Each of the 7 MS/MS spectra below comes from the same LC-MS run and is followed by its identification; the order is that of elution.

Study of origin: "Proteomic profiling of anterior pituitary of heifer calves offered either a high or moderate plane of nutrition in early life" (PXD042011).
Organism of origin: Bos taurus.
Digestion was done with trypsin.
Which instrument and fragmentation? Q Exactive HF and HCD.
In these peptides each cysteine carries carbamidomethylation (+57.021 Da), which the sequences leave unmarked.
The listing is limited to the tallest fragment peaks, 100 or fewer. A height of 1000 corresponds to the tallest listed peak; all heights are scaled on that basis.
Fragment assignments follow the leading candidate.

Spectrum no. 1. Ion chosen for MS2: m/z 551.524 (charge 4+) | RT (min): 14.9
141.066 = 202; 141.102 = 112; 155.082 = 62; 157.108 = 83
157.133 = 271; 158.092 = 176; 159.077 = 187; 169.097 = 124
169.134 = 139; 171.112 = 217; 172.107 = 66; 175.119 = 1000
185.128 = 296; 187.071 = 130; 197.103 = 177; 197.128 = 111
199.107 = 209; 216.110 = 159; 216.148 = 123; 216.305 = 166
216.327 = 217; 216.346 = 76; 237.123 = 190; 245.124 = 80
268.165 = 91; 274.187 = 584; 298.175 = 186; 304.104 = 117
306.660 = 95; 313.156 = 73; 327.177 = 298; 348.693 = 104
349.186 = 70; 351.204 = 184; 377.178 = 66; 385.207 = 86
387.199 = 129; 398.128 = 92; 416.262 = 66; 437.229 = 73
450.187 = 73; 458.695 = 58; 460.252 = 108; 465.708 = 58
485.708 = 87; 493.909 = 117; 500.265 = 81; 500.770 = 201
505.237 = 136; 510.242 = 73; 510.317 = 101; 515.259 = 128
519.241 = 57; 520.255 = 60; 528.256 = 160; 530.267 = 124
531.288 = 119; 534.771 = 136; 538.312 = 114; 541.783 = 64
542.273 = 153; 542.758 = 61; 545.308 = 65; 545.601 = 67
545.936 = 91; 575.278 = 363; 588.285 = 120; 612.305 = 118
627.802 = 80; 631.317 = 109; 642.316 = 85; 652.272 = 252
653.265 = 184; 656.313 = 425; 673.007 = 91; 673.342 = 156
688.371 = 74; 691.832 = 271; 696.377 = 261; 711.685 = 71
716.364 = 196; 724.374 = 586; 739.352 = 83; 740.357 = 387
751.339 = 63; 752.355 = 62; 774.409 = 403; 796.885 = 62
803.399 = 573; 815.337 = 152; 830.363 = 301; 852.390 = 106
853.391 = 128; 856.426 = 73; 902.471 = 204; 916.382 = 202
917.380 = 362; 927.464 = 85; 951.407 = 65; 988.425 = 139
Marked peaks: y1-H2O = 157.11 | y1-NH3 = 158.09 | a2 = 159.08 | y1 = 175.12 | b2 = 187.07 | int(VPA) = 268.17 | y6²⁺ = 306.66 | b6²⁺ = 313.16 | y3 = 387.20 | y14³⁺ = 493.91 | b5-H2O = 510.24 | y5 = 515.26 | b5 = 528.26 | y9²⁺ = 534.77 | y6 = 612.31 | y11²⁺ = 627.80 | y12²⁺ = 656.31 | y19³⁺ = 673.01 | y19³⁺ iso1 = 673.34 | y13²⁺ = 691.83 | a7 = 696.38 | b7 = 724.37 | y14²⁺ = 740.36
Rank 1: ADANRPVPAGGEYRHPGAPDR
Certainty: 99%
Explained intensity: 30%
Residues whose order the peaks leave open: A1-D2, A3-R5, G11-E12, Y13-H15, G17-A18, P19-D20

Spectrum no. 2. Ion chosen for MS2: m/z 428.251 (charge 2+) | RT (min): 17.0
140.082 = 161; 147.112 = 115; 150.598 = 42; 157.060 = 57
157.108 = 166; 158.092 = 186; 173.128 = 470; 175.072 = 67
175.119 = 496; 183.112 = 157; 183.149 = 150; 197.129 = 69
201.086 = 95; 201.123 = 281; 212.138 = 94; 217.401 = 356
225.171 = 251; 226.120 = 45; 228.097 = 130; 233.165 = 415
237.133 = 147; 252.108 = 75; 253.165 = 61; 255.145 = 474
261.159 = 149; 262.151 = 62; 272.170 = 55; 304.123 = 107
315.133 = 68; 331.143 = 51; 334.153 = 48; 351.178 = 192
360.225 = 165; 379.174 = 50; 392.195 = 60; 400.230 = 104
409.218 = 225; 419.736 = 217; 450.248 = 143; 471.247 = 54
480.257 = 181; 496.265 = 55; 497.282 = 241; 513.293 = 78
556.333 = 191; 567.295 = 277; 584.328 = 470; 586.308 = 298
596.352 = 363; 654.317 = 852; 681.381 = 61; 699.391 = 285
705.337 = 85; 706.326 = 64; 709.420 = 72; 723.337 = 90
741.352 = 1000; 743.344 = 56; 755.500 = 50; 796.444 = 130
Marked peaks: y1-H2O = 157.11 | y1-NH3 = 158.09 | y1 = 175.12 | int(GAP) = 226.12 | b2-NH3 = 253.17 | y2-NH3 = 255.15 | y2 = 272.17 | y4 = 400.23 | parent-NH3²⁺ = 419.74 | b4-NH3 = 496.27 | b4 = 513.29 | a5 = 556.33 | b5 = 584.33 | y5 = 586.31 | b6 = 681.38 | y6 = 699.39
Rank 1: RIWGAPR
Certainty: 99%
Explained intensity: 29%
From protein: Proprotein convertase subtilisin/kexin type 1 inhibitor (PCSK1N, F6Q794)
Organism: Bos taurus
Residues whose order the peaks leave open: none

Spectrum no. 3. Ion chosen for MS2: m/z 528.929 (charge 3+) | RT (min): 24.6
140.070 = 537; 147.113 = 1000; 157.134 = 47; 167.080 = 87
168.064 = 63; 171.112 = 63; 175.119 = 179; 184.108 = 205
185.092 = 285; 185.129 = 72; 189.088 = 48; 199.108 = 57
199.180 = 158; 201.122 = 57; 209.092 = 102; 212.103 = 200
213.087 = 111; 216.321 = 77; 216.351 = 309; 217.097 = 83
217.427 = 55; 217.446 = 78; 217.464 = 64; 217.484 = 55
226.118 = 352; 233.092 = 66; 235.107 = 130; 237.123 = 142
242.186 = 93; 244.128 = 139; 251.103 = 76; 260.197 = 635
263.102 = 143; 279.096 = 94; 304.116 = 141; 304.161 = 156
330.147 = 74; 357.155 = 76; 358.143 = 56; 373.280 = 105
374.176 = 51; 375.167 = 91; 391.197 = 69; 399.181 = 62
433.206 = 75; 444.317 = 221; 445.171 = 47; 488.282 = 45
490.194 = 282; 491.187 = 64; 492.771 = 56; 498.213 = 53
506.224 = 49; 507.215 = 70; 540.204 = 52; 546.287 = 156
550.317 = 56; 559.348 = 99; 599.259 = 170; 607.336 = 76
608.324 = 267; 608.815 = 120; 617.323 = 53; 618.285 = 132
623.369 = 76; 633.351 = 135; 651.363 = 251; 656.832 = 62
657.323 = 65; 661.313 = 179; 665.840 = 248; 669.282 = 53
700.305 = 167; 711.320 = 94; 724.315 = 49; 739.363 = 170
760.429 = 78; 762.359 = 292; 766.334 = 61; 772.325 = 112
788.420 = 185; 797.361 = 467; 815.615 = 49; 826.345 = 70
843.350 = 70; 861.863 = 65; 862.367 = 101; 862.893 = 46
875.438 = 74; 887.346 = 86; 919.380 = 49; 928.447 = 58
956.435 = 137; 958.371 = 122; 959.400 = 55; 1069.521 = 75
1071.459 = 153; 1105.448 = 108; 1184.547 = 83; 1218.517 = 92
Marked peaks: y1 = 175.12 | y6²⁺ = 399.18 | y3 = 498.21 | b4 = 550.32 | y4 = 599.26 | a5 = 623.37 | b5-H2O = 633.35 | b5 = 651.36 | y5 = 700.31 | a6 = 760.43 | b6 = 788.42 | y6 = 797.36
Rank 1: RVFFTHPTTCYR
Certainty: 90%
Explained intensity: 14%
From protein: von Willebrand factor A domain-containing protein 2 (VWA2, A0AAA9SUQ2)
Organism: Bos taurus
Residues whose order the peaks leave open: R1-F4, C10-Y11

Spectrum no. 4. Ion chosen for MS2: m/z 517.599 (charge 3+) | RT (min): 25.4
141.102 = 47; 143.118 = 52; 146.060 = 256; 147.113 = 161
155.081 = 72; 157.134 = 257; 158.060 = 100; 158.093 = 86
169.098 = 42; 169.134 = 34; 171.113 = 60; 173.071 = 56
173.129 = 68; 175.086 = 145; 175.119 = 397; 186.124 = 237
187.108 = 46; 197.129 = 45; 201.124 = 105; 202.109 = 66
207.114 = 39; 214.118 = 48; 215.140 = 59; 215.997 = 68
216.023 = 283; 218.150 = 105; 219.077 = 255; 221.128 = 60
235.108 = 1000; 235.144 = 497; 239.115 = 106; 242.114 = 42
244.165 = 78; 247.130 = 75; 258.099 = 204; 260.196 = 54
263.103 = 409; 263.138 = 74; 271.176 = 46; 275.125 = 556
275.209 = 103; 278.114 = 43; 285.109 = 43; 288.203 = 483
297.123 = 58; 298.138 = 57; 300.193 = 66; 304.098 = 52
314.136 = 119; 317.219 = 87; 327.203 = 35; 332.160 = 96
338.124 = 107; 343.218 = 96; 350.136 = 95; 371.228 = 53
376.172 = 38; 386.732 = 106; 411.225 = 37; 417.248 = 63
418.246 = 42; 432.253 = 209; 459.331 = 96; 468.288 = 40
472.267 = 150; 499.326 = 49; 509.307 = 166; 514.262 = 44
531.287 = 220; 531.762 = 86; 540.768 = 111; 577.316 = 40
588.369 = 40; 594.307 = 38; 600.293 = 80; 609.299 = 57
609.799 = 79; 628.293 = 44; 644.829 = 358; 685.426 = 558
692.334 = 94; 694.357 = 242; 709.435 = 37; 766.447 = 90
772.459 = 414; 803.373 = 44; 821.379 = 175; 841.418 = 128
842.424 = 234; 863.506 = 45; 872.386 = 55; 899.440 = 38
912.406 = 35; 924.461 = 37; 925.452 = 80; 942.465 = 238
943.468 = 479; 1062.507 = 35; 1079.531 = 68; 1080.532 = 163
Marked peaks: y1-NH3 = 158.09 | y1 = 175.12 | a2 = 235.14 | b2 = 263.14 | y8²⁺ = 472.27 | y10²⁺ = 594.31 | y11²⁺ = 644.83 | y12²⁺ = 694.36
Rank 1: YVTEDERAALVER
Certainty: 90%
Explained intensity: 14%
From protein: EPM2A interacting protein 1 (EPM2AIP1, A0AAA9T2N9)
Organism: Bos taurus
Residues whose order the peaks leave open: E4-D5, E6-E12

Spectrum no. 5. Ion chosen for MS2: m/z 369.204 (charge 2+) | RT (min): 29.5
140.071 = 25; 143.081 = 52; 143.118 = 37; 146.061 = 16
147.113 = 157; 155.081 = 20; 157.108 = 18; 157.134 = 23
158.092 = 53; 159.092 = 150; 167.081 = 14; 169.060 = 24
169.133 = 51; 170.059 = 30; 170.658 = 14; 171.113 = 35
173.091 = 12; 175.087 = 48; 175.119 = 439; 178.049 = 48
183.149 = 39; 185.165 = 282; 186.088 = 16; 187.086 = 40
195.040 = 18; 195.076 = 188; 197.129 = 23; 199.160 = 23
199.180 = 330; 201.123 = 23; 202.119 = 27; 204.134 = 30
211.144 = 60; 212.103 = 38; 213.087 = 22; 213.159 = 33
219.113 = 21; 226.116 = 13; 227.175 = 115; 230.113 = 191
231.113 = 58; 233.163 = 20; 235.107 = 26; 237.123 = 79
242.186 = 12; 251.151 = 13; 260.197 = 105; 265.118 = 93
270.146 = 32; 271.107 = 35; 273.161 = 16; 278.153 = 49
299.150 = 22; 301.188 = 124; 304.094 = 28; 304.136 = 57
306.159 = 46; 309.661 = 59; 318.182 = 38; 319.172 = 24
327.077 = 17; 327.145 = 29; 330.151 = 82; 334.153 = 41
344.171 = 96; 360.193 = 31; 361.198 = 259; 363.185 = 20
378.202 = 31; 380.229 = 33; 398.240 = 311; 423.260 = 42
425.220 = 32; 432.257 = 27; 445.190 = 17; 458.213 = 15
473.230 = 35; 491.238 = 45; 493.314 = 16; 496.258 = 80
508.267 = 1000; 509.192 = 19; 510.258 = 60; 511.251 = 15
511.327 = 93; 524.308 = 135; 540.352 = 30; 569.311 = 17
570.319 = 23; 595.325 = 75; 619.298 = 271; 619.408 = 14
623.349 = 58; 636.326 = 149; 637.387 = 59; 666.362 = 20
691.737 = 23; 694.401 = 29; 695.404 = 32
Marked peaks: b2 = 143.08 | y1 = 147.11 | y2 = 278.15 | y3 = 425.22 | y4 = 496.26 | y5 = 595.33 | y6 = 666.36
Rank 1: AAVAFMK
Certainty: 90%
Explained intensity: 7%
From protein: von Willebrand factor A domain-containing protein 5A (VWA5A, F1N0E6)
Organism: Bos taurus
Residues whose order the peaks leave open: none

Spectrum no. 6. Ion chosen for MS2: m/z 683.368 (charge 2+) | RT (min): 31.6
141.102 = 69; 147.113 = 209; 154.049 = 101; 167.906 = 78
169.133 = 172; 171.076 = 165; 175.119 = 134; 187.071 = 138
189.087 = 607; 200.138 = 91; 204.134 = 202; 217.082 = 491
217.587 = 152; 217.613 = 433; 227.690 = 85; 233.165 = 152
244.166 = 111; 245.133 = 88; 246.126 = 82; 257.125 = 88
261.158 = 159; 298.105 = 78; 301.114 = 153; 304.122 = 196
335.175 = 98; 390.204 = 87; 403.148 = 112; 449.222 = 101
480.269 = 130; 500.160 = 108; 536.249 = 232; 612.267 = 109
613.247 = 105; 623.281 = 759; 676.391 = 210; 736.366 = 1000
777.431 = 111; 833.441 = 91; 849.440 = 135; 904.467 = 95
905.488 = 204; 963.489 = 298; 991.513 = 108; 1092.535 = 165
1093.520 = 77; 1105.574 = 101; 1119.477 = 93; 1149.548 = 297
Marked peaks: y1 = 175.12 | a2 = 233.17 | b2 = 261.16 | y4 = 480.27 | y6 = 676.39 | y7 = 777.43 | y9 = 905.49 | y11 = 1105.57
Rank 1: LFAEGATPVPHAR
Certainty: 90%
Explained intensity: 13%
From protein: Nicotinate-nucleotide pyrophosphorylase [carboxylating] (QPRT, Q3T063)
Organism: Bos taurus
Residues whose order the peaks leave open: L1-F2, A3-E4, G5-A6, P8-V9, P10-A12
Apparently also in the isolation window: SEGENIISSNMGK, charge 2, m/z 683.32; its peaks: y1 = 147.11 | y2 = 204.13 | b2 = 217.08 | y3 = 335.18 | b4 = 403.15 | y5 = 536.25 | y6 = 623.28 | y7 = 736.37 | y9 = 963.49 | y10 = 1092.54 | y11 = 1149.55

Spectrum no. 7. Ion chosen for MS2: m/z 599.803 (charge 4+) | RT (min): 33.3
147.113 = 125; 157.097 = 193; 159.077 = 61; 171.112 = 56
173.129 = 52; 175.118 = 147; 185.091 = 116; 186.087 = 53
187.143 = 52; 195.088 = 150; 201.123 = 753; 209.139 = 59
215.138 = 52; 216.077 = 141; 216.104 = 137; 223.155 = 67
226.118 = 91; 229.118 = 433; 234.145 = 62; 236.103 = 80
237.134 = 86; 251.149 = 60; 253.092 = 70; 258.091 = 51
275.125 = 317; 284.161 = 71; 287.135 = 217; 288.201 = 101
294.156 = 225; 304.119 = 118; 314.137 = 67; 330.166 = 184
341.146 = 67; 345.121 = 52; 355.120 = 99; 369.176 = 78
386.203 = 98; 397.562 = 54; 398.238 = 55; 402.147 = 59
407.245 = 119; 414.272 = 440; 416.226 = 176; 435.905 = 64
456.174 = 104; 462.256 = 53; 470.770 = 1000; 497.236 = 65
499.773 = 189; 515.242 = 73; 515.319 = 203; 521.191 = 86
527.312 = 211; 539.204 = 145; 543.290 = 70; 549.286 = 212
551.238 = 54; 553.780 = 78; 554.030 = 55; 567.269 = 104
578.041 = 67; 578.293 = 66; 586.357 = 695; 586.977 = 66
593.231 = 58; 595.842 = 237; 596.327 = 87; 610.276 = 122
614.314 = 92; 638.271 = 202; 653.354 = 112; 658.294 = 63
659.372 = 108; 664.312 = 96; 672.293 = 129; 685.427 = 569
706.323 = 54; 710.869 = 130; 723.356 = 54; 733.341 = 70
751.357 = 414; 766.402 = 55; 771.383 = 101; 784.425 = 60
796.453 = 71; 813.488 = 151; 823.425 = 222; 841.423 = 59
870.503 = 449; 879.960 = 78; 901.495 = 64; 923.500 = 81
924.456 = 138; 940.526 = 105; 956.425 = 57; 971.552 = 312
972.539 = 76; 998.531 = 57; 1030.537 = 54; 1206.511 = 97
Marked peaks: a2 = 157.10 | y1 = 175.12 | b2 = 185.09 | int(GHV) = 294.16 | int(PQD) = 341.15 | b3 = 345.12 | int(CGH) = 355.12 | y11³⁺ = 397.56 | b4 = 402.15 | y4 = 416.23 | y12³⁺ = 435.91 | int(PQDD) = 456.17 | y9-NH3²⁺ = 462.26 | y9²⁺ = 470.77 | b5-H2O = 521.19 | y10²⁺ = 527.31 | b5 = 539.20 | y15³⁺ = 549.29 | int(PCGHV) = 551.24 | y20⁴⁺ = 553.78 | y20⁴⁺ iso1 = 554.03 | y21⁴⁺ = 578.04 | y21⁴⁺ iso1 = 578.29 | y16³⁺ = 586.98 | int(PQDDH) = 593.23 | y11²⁺ = 595.84 | a6 = 610.28 | b6 = 638.27 | y12²⁺ = 653.35 | b12²⁺ = 672.29 | y13²⁺ = 710.87 | a7 = 723.36 | b7-H2O = 733.34 | b7 = 751.36 | y15²⁺ = 823.43 | y16²⁺ = 879.96 | y9-NH3 = 923.50 | y9 = 940.53 | b11 = 1206.51
Rank 1: SPCGHVLPQDDHIPGTLRPGSR
Certainty: 99%
Explained intensity: 39%
From protein: Laminin subunit beta-2 (LAMB2, E1BDK6)
Organism: Bos taurus
Residues whose order the peaks leave open: P8-Q9, P14-R18, P19-S21
Apparently also in the isolation window: DLTGQVATPAVK, charge 2, m/z 600.33; its peaks: y1 = 147.11 | b2 = 229.12 | b3 = 330.17 | y4 = 414.27 | b5 = 515.24 | y5 = 515.32 | y6 = 586.36 | b6 = 614.31 | y7 = 685.43 | y8 = 813.49 | y9 = 870.50 | y10 = 971.55